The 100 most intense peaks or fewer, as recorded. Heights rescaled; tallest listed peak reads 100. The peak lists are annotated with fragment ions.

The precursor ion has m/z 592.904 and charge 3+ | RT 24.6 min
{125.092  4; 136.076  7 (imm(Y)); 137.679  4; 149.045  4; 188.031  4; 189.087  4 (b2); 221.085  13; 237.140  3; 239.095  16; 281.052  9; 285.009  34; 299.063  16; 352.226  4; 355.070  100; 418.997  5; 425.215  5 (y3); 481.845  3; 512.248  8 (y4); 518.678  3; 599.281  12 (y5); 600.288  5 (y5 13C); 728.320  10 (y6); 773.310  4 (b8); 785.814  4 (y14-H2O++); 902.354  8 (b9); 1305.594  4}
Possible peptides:
1. STSSHGTDEM[Oxidation]ESSSYR 90%
Modifications: oxidation on M10; Formula: C68H105N21O33S; Intensity explained: 23%; Residues the ladder does not order: S1-T2, S3-D8, S14-R16

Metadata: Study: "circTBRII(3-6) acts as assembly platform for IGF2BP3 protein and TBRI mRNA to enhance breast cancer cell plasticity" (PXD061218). The sample analysed here came from Homo sapiens. Enzymatic digestion was performed using trypsin. Fragmentation: HCD; instrument: Orbitrap Exploris 480.